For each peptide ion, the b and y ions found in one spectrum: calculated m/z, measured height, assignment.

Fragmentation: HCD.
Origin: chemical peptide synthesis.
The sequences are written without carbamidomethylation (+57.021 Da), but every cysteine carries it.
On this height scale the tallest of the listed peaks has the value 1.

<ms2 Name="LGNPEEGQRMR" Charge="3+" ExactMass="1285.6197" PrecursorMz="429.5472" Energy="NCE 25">
<mz>171.113 175.119 285.156 324.174 388.695 453.217 501.743 558.764 587.275</mz>
<intensity>0.10 0.03 0.07 0.02 0.05 0.04 0.84 0.41 1.00</intensity>
<annotation>"b2" "y1" "b3" "y5^2" "y6^2" "y7^2" "y8^2" "y9^2" "y10^2"</annotation>
</ms2>

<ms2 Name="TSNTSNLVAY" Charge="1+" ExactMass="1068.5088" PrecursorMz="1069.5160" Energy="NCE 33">
<mz>182.081 189.087 253.118 303.130 352.187 404.178 491.210 605.253 718.337 817.405 888.442</mz>
<intensity>0.04 0.14 0.06 0.67 0.03 0.52 0.10 0.28 1.00 0.13 0.03</intensity>
<annotation>"y1" "b2" "y2" "b3" "y3" "b4" "b5" "b6" "b7" "b8" "b9"</annotation>
</ms2>

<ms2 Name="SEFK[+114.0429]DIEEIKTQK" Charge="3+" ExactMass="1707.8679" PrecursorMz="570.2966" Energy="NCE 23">
<mz>147.113 217.082 309.203 364.150 373.724 376.219 438.245 482.225 494.787 504.314 552.301 606.288 617.398 673.370 721.315 746.441 746.904 781.888 811.425 834.399 875.483 963.442 1092.484</mz>
<intensity>0.05 0.29 0.04 0.06 0.04 0.04 0.04 0.01 0.12 0.05 0.25 0.04 0.05 0.25 0.06 0.05 1.00 0.02 0.04 0.04 0.04 0.02 0.03</intensity>
<annotation>"y1" "b2" "y5^2" "b3" "y6^2" "y3" "y7^2" "b7^2" "y8^2" "y4" "y9^2" "b4" "y5" "y10^2" "b5" "y6" "y11^2" "b12^2" "y12^2" "b6" "y7" "b7" "b8"</annotation>
</ms2>

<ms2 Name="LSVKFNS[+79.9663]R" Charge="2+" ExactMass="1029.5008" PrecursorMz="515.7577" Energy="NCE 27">
<mz>175.119 201.123 300.192 366.165 415.700 428.287 459.216 575.355 603.229 731.324 830.392</mz>
<intensity>0.54 1.00 0.10 0.31 0.55 0.19 0.51 0.19 0.82 0.63 0.47</intensity>
<annotation>"y1" "b2" "b3" "y5^2" "y6^2" "b4" "y7^2" "b5" "y4" "y5" "y6"</annotation>
</ms2>

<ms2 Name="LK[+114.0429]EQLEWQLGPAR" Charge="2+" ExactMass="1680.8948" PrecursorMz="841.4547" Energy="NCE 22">
<mz>175.119 343.209 356.229 400.230 485.272 513.314 613.330 641.373 726.414 784.913 827.452 855.457 956.495 1041.536 1069.579 1169.595 1197.637 1282.679 1326.680 1339.700</mz>
<intensity>0.14 0.28 0.47 0.71 0.29 0.40 0.18 0.32 0.33 0.46 0.58 0.39 0.63 0.32 0.34 0.28 0.44 0.53 1.00 0.21</intensity>
<annotation>"y1" "y3" "b2" "y4" "b3" "y5" "b4" "y6" "b5" "y12^2" "y7" "b6" "y8" "b7" "y9" "b8" "y10" "b9" "y11" "b10"</annotation>
</ms2>

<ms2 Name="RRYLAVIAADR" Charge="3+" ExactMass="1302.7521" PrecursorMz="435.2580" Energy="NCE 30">
<mz>157.108 175.119 238.640 273.156 290.146 295.182 330.701 361.183 380.235 432.220 436.777 472.295 507.814 545.304 565.327 574.333 644.373 715.410 759.462 828.494 991.557</mz>
<intensity>0.09 0.78 0.07 0.07 0.04 0.07 0.14 0.20 0.23 0.75 0.26 0.30 0.22 0.56 1.00 0.24 0.30 0.10 0.05 0.05 0.04</intensity>
<annotation>"b2^2" "y1" "b3^2" "y5^2" "y2" "b4^2" "b5^2" "y3" "b6^2" "y4" "b7^2" "b8^2" "b9^2" "y5" "b10^2" "y10^2" "y6" "y7" "b6" "y8" "y9"</annotation>
</ms2>

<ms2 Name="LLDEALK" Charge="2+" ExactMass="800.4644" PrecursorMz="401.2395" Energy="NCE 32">
<mz>147.113 227.175 260.197 331.234 342.202 460.277 471.245 542.282 575.304 688.388</mz>
<intensity>0.28 0.10 0.39 0.30 0.04 0.25 0.02 0.04 1.00 0.74</intensity>
<annotation>"y1" "b2" "y2" "y3" "b3" "y4" "b4" "b5" "y5" "y6"</annotation>
</ms2>

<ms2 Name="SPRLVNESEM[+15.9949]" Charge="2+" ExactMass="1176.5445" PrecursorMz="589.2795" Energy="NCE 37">
<mz>166.053 185.092 295.096 334.198 341.193 382.128 398.719 454.277 553.346 667.389 796.431 883.463 1012.506</mz>
<intensity>1.00 0.02 0.07 0.02 0.14 0.05 0.02 0.10 0.20 0.22 0.25 0.12 0.16</intensity>
<annotation>"y1" "b2" "y2" "b6^2" "b3" "y3" "b7^2" "b4" "b5" "b6" "b7" "b8" "b9"</annotation>
</ms2>

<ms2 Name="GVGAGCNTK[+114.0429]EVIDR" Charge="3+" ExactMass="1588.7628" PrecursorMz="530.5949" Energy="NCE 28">
<mz>157.097 175.119 214.119 285.156 290.146 403.230 437.243 487.767 502.298 544.788 624.804 631.341 653.314 688.833 708.333 717.344 873.479 974.527 1088.569</mz>
<intensity>0.17 0.06 0.07 0.02 0.10 0.15 0.03 0.03 0.13 0.03 0.07 0.21 0.30 0.12 0.09 1.00 0.07 0.06 0.06</intensity>
<annotation>"b2" "y1" "b3" "b4" "y2" "y3" "y6^2" "y7^2" "y4" "y8^2" "y9^2" "y5" "y10^2" "y11^2" "b13^2" "y12^2" "y6" "y7" "y8"</annotation>
</ms2>

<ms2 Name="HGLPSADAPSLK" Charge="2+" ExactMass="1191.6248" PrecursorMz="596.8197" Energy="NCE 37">
<mz>147.113 195.088 260.197 308.172 339.664 347.229 375.182 443.237 444.282 492.257 515.319 563.294 630.346 678.321 701.383 749.358 788.415 885.468 933.442 998.552 1055.573</mz>
<intensity>0.13 1.00 0.12 0.48 0.02 0.07 0.01 0.03 0.59 0.02 0.27 0.02 0.05 0.13 0.04 0.14 0.06 0.38 0.04 0.05 0.08</intensity>
<annotation>"y1" "b2" "y2" "b3" "b7^2" "y3" "b8^2" "y9^2" "y4" "b5" "y5" "b6" "y6" "b7" "y7" "b8" "y8" "y9" "b10" "y10" "y11"</annotation>
</ms2>

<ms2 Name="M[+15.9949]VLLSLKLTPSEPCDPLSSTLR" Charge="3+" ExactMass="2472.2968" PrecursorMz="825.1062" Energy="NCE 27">
<mz>175.119 247.111 360.195 387.229 473.279 560.311 563.315 573.285 729.848 773.452 793.420 888.479 900.962 957.504 1001.020 1015.622 1048.509 1057.562 1114.104 1145.562 1328.749 1361.637 1458.689 1559.737</mz>
<intensity>0.19 0.55 0.75 0.09 0.15 0.06 0.09 1.00 0.19 0.95 0.10 0.36 0.10 0.22 0.18 0.26 0.19 0.15 0.18 0.90 0.17 0.07 0.24 0.10</intensity>
<annotation>"y1" "b2" "b3" "y7^2" "b4" "b5" "y5" "y10^2" "y13^2" "y7" "b14^2" "y8" "y16^2" "y17^2" "y18^2" "b9" "y9" "y19^2" "y20^2" "y10" "b12" "y12" "y13" "y14"</annotation>
</ms2>

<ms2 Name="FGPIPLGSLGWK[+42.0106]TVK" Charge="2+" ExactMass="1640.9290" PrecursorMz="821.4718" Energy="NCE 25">
<mz>147.113 302.150 347.229 415.234 512.287 517.334 614.358 625.371 682.392 703.414 719.427 747.938 760.435 873.519 882.508 960.551 1017.573 1130.657 1227.710 1340.794</mz>
<intensity>0.01 0.16 0.03 0.26 0.02 0.02 0.34 0.05 0.02 0.01 0.11 0.04 0.05 0.02 0.02 0.04 0.12 0.04 1.00 0.01</intensity>
<annotation>"y1" "b3" "y3" "b4" "b5" "y4" "y11^2" "b6" "b7" "y5" "y13^2" "y14^2" "y6" "y7" "b9" "y8" "y9" "y10" "y11" "y12"</annotation>
</ms2>